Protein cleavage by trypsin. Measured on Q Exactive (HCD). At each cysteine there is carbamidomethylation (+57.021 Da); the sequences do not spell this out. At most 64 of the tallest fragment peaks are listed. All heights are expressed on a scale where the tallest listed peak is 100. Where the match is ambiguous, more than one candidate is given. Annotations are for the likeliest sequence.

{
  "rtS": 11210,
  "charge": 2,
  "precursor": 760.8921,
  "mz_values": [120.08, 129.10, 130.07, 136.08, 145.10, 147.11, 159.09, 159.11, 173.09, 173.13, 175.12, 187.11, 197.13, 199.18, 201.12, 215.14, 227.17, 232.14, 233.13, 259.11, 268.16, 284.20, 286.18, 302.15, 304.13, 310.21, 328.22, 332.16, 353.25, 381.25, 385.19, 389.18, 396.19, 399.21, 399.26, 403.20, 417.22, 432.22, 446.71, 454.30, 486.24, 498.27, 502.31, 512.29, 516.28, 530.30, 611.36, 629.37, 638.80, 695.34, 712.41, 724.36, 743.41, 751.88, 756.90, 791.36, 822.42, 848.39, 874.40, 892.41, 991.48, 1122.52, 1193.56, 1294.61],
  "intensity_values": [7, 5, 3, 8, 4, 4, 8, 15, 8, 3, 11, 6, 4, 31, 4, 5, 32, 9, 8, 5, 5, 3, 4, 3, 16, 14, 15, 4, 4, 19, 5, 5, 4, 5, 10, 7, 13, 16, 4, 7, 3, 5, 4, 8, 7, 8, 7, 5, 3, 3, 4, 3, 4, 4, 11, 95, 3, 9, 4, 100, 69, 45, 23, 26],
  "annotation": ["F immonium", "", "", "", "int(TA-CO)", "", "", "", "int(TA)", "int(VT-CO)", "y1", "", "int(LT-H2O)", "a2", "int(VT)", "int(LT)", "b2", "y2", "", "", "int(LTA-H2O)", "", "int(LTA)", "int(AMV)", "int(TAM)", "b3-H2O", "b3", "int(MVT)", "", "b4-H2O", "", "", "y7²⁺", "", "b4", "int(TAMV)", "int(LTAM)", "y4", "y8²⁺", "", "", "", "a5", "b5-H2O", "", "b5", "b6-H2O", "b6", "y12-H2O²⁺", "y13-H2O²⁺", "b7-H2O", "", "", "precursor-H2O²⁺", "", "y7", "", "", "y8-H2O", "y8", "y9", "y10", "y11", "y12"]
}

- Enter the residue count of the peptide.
  Length: 14 residues.

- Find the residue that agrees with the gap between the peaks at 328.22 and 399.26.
  The spacing comes out at 71.04. That corresponds to alanine (A), residue mass 71.04.

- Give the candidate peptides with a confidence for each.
  LLTAMVTPFDAEGR (0.99)

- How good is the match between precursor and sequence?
  Computed m/z 760.8925, giving -0.5 ppm error.

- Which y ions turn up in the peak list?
  y1, y2, y4, y7, y8, y9, y10, y11 and y12.